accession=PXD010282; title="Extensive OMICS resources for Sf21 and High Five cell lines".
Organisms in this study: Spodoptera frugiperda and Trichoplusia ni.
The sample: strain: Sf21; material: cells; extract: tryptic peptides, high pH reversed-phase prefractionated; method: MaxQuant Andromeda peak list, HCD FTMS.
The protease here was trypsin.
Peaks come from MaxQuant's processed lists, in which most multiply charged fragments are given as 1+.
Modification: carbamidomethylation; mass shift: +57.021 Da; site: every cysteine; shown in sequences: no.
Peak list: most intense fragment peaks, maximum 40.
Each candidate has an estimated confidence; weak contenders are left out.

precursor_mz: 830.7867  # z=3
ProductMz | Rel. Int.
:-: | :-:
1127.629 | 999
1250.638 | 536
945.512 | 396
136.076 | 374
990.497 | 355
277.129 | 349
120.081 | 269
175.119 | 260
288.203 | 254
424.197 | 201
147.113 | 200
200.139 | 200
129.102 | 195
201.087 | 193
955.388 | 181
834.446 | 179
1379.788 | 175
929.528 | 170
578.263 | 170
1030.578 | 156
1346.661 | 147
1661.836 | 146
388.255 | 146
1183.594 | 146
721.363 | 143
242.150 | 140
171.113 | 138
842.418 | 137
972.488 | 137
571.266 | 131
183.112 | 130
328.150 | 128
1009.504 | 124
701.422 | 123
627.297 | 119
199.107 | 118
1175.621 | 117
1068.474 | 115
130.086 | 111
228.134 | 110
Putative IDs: {"LQLGHGDISSLEIPTEVEALAGIK": "highly likely, 90%"}
Modifications: none; Elemental formula: C110H184N28O37; Share of listed intensity explained: 44%; Bonds covered: 10 of 23; Source protein: SFRICE_006269 (SFRICE_006269, A0A2H1V8T6); Species: Spodoptera frugiperda; Measured neutral mass: 2489.338 Da; Residues the ladder does not order: L1-Q2, L3-D7, S9-E12, E16-V17, E18-L20, A21-I23
Ions assigned: 129.102 is y1-H2O | 130.086 is y1-NH3 | 147.113 is y1 | 242.150 is b2 | 328.150 is internal-PTE | 388.255 is y4 | 627.297 is internal-PTEVEA | 701.422 is y7 | 721.363 is b7 | 834.446 is b8 | 929.528 is y9 | 990.497 is b10-H2O | 1030.578 is y10 | 1127.629 is y11 | 1250.638 is b12